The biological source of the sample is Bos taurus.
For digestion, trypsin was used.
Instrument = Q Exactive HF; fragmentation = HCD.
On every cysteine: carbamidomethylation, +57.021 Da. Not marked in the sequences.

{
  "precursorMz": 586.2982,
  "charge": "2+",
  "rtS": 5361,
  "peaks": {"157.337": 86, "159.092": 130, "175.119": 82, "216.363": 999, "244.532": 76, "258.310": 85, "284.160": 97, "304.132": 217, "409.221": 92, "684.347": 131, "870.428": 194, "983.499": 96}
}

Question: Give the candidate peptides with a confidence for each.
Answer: STIWQFFSR
Estimated confidence: high
Alternative assignments: none close

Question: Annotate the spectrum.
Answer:
Imm-W 159.092
y(1) 175.119
b(3)-H2O 284.160
y(3) 409.221
y(5) 684.347
y(6) 870.428

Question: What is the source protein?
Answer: C-Jun-amino-terminal kinase-interacting protein 3 (MAPK8IP3, M5FKI5), residues 572 to 580.

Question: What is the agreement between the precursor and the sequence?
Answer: Theoretical m/z 586.2984; mass error -0.3 ppm.

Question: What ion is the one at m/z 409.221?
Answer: What appears at m/z 409.221 is y(3), namely the last 3 residues (FSR), charge 1+.